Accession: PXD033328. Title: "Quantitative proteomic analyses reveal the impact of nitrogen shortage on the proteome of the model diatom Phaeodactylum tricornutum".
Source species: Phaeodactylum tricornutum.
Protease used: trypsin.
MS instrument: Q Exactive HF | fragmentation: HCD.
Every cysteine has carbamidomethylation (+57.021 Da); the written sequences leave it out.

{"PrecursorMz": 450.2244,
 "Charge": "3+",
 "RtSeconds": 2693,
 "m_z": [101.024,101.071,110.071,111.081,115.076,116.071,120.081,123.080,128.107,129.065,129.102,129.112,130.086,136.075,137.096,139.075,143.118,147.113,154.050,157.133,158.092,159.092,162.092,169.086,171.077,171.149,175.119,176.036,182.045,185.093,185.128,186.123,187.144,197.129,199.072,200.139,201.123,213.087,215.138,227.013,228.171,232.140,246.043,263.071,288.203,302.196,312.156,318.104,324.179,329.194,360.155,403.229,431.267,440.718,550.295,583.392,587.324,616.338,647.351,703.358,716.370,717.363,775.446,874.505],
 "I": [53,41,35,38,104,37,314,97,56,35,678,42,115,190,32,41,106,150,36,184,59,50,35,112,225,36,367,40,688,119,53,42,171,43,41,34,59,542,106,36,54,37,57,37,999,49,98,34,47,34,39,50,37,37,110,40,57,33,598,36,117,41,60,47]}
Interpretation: DM[+15.9949]PDVKPFDLR
Certainty: firm
Other possibilities: none found
Precursor mass error: +1.5 ppm
Explained intensity: 36%
Bond coverage: 7 of 10
Neutral mass: 1347.651 Da
Residues the ladder does not order: D1-M2, P3-V5
Peak labels: 120.08 -> imm F, 129.11 -> imm R, 158.09 -> y1-NH3, 175.12 -> y1, 199.07 -> b2-CH4SO, 263.07 -> b2, 288.20 -> y2, 312.16 -> int. PDV, 324.18 -> y5 2+, 360.16 -> int. PFD, 403.23 -> y3, 550.30 -> y4, 647.35 -> y5, 775.45 -> y6